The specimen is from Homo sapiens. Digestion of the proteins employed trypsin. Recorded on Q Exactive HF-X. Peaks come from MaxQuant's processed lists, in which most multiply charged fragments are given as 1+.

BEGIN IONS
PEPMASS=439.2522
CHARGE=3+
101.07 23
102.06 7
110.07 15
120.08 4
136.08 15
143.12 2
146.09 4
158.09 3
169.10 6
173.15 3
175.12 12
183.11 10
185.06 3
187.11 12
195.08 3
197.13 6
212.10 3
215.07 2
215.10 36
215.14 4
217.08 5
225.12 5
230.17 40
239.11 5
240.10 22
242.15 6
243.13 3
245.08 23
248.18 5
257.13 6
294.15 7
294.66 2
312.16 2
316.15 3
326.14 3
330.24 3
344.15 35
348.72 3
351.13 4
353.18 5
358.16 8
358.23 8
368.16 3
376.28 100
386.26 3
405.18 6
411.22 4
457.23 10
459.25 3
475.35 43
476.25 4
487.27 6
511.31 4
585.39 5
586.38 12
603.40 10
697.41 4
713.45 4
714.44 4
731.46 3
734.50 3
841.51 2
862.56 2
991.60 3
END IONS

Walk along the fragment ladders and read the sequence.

Precursor m/z 439.2522 at 3+ works out to 1314.735 Da neutral mass.

Here is the y series, read from the C-terminus and starting from water plus a proton (19.018):
y1 376.28: +357.26 = K(+229.16)
y2 475.35: +99.07 = V
y3 603.40: +128.05 = Q
y4 731.46: +128.06 = Q
Last y ion to whole peptide (MH+): 584.28 = an unassigned stretch

b ions, from the N-terminus, starting at a proton (1.007):
b2 215.10: +214.09 = maybe D + V; order not shown
b3 344.15: +129.05 = E
b4 457.23: +113.08 = L/I

From b 457.23, y 731.46 and the neutral mass: 128.06 = Q

Together the steps give <214.09>ELQQQVK[+229.1629], with each open stretch written as its mass. L = Leu or Ile.

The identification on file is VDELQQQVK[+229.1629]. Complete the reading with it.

VD accounts for the 214.09 gap (calc. 214.095).
The peptide's calculated mass is 1314.735 Da.

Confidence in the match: confident, 99%
Fragment matches: 101.07 immonium Q, 102.06 immonium E, 187.11 a(2), 215.10 b(2), 215.14 internal EL-CO, 217.08 internal DE-CO, 225.12 internal EL-H2O, 230.17 tag ion, 242.15 internal LQ, 243.13 internal EL, 245.08 internal DE, 257.13 internal QQ, 316.15 a(3), 326.14 b(3)-H2O, 344.15 b(3), 358.16 internal DEL, 376.28 y(1), 457.23 b(4), 475.35 y(2), 585.39 y(3)-H2O, 586.38 y(3)-NH3, 603.40 y(3), 713.45 y(4)-H2O, 714.44 y(4)-NH3, 731.46 y(4)